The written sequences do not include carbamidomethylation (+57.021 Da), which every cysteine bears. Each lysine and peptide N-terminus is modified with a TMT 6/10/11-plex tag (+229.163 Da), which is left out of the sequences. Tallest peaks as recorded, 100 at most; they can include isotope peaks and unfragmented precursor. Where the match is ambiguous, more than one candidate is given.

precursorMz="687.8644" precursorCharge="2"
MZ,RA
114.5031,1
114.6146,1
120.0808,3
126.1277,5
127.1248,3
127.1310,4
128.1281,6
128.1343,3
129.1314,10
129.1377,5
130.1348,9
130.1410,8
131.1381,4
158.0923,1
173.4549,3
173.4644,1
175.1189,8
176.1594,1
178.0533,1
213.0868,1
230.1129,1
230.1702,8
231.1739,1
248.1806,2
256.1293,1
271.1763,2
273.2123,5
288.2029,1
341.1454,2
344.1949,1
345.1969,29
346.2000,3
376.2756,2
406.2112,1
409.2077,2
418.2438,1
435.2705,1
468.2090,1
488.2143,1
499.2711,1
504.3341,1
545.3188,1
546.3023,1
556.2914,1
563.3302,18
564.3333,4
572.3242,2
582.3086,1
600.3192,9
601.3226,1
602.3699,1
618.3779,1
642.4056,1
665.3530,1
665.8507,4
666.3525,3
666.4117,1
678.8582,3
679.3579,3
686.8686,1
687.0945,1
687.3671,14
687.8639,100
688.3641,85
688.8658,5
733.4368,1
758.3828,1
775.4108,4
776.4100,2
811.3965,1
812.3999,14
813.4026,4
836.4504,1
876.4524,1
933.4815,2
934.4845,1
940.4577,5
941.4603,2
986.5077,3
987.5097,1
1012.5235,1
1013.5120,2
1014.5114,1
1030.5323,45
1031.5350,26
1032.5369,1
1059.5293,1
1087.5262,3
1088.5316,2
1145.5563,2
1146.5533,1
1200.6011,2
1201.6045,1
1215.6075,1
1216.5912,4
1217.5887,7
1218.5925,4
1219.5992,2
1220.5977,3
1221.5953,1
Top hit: DPGTPDQFLR (confidence 99%)
Modified residues: only the fixed ones
Chemical formula: C58[13C]4H96N15[15N]O19
Calculated mass: 1373.7142 Da
Precursor mass error: +0.0 ppm
Matched intensity: 85%
Bonds covered: 8 of 9
Source protein: Sulfotransferase 2B1 (SULT2B1, O00204)
Residues: 168-177
Protein's organism: Homo sapiens
Explained peaks: y(1) at 175.1189, y(2) at 288.2029, y(3) at 435.2705, y(4) at 563.3302, y(6) at 775.4108, y(7) at 876.4524, y(8) at 933.4815, y(9) at 1030.5323, b(1) at 345.1969, b(3) at 499.2711, b(4) at 600.3192, b(6) at 812.3999, b(7) at 940.4577, b(8) at 1087.5262, b(9) at 1200.6011, y(1)-17 at 158.0923, y(2)-17 at 271.1763, y(3)-17 at 418.2438, y(4)-18 at 545.3188, y(4)-17 at 546.3023, y(6)-17 at 758.3828, y(9)-18 at 1012.5235, y(9)-17 at 1013.5120, b(4)-18 at 582.3086, a(4) at 572.3242, a(8) at 1059.5293, precursor-18^2 at 678.8582, precursor-17^2 at 679.3579, precursor^2 at 687.8639, int(PD) at 213.0868, int(PGT) at 256.1293, int(PDQ) at 341.1454, int(PGTPD) at 468.2090, int(PDQF) at 488.2143, imm. F at 120.0808, tag ion at 230.1702, reporter at 126.1277, reporter at 127.1248, reporter at 127.1310, reporter at 128.1281, reporter at 128.1343, reporter at 129.1314, reporter at 129.1377, reporter at 130.1348, reporter at 130.1410, reporter at 131.1381, tag ion 13C at 231.1739, b(1) 13C at 346.2000, y(4) 13C at 564.3333, b(4) 13C at 601.3226, precursor^2 13C at 688.3641, precursor^2 13C2 at 688.8658, y(6) 13C at 776.4100, b(6) 13C at 813.4026, y(8) 13C at 934.4845, b(7) 13C at 941.4603, y(9)-17 13C at 1014.5114, y(9) 13C at 1031.5350, y(9) 13C2 at 1032.5369, b(8) 13C at 1088.5316, b(9) 13C at 1201.6045

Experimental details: Source species: Homo sapiens. Experimental condition: material: sperm from semen; clinical group: normal. Protease for the digest: trypsin. These are HCD spectra acquired on Orbitrap Fusion.